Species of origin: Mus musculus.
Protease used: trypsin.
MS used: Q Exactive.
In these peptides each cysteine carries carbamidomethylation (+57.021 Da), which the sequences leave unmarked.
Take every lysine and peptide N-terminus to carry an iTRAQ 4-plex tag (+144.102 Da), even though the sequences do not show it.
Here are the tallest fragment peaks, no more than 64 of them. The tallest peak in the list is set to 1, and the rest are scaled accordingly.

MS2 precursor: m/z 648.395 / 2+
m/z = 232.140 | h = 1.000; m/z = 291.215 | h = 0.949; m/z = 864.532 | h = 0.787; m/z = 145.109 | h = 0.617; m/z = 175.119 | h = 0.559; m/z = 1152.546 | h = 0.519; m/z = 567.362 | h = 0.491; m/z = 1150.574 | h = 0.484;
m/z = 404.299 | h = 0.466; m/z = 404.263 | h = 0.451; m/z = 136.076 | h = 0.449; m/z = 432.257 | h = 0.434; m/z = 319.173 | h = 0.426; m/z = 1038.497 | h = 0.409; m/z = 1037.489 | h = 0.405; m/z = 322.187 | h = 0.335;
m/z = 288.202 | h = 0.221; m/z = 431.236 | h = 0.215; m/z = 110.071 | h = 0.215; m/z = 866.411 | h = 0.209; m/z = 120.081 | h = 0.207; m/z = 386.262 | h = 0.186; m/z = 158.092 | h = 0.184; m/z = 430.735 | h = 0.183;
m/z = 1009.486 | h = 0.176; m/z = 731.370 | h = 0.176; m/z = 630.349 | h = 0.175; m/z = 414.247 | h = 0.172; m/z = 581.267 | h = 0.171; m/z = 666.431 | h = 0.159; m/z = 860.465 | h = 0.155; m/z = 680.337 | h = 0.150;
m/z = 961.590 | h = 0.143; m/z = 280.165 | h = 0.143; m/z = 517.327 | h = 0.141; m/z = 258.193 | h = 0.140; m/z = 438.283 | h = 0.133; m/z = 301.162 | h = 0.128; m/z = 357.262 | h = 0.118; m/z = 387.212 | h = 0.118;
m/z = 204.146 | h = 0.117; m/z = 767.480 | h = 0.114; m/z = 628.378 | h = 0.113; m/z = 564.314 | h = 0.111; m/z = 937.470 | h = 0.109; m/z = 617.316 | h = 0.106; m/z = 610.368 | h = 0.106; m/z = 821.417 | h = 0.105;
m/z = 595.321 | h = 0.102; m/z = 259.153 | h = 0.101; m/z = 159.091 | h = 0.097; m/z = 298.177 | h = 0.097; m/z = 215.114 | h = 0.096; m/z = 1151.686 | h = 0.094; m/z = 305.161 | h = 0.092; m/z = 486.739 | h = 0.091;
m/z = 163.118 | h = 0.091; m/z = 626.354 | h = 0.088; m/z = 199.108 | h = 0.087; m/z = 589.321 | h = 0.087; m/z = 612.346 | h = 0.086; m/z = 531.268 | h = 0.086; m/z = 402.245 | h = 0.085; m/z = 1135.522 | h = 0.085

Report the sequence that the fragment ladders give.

The precursor ion at m/z 648.395 carries charge 2+, so its neutral mass is 1294.775 Da.

Starting from water plus a proton (19.018), the y series reads from the C-terminus:
y1 291.215: +272.197 = K(+144.10)
y2 404.299: +113.084 = L/I
y3 567.362: +163.063 = Y
y4 666.431: +99.069 = V
y5 767.480: +101.049 = T
y6 864.532: +97.052 = P
From the end of the y ladder to the whole peptide (MH+): 431.25 = tentatively M + R, after taking off the terminal +144.10, order unknown

b-ion series, N-terminus onward, starting at 1.007 (a proton):
b1 232.140: +231.133 = S with the terminal +144.10
b2 319.173: +87.033 = S
b3 432.257: +113.084 = L/I

Sequence matched: SSLPTVYLK (theoretical mass 1294.774 Da). The ladders do not distinguish L from I.

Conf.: firm, 99%
Labelled peaks: 291.215 y1, 404.299 y2, 567.362 y3, 666.431 y4, 767.480 y5, 864.532 y6, 232.140 b1, 319.173 b2, 432.257 b3, 301.162 b2-H2O, 414.247 b3-H2O, 612.346 b5-H2O, 204.146 a1, 404.263 a3, 199.108 int. PT, 280.165 int. SLP-H2O, 298.177 int. SLP, 136.076 imm Y, 145.109 tag ion